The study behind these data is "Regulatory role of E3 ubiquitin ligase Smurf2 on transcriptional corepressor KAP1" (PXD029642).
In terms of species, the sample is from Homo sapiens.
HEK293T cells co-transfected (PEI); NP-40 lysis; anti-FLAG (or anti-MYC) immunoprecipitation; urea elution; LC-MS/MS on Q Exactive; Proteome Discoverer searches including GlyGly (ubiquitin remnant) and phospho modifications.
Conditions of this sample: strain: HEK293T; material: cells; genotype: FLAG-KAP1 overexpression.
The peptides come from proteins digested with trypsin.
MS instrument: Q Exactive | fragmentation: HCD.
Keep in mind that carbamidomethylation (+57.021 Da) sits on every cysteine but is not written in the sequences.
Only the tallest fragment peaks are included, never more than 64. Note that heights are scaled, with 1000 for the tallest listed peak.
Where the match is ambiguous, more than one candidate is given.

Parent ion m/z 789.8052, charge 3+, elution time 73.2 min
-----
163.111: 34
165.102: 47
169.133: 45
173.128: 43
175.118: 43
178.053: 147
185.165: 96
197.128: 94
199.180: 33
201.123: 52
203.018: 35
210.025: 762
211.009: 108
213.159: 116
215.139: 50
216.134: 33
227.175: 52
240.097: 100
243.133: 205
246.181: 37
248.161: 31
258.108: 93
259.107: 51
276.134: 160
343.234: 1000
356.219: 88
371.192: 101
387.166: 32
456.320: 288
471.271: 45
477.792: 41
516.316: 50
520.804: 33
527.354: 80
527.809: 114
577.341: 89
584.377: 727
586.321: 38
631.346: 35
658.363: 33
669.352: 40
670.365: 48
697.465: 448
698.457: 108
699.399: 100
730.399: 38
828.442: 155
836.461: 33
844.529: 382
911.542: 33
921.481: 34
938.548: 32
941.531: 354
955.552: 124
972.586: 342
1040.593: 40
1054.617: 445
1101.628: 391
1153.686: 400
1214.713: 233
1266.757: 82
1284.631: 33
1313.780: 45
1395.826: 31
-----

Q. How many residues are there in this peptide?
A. Its length is 21 residues.

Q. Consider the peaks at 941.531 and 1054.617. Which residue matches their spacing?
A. The peaks are 113.086 apart, matching leucine or isoleucine (L/I) with residue mass 113.084.

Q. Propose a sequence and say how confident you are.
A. SKEQILELLVLEQFLGALPVK (firm)

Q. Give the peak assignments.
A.
int. PV-CO	169.13
int. LV-CO	185.17
int. PV	197.13
int. IL-CO	199.18
int. LV	213.16
int. LE-CO	215.14
b2	216.13
int. IL	227.18
int. EQ-H2O	240.10
int. LE	243.13
y2	246.18
int. EQ	258.11
int. QF	276.13
y3	343.23
int. ILE	356.22
int. EQI	371.19
y4	456.32
b8^2	471.27
y5	527.35
b9^2	527.81
b10^2	577.34
y6	584.38
b5	586.32
y7	697.47
b6	699.40
b7	828.44
y8	844.53
b8	941.53
y9-NH3	955.55
y9	972.59
b9	1054.62
y10	1101.63
b10	1153.69
y11	1214.71
b11	1266.76
y12	1313.78
b12	1395.83

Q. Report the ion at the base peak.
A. The ion y3 gives the peak at m/z 343.234; it corresponds to the last 3 residues (PVK), charge 1+.

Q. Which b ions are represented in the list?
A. b2, b5, b6, b7, b8, b9, b10, b11 and b12.

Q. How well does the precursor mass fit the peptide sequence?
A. By calculation the m/z is 789.8014, which means an error of +4.8 ppm.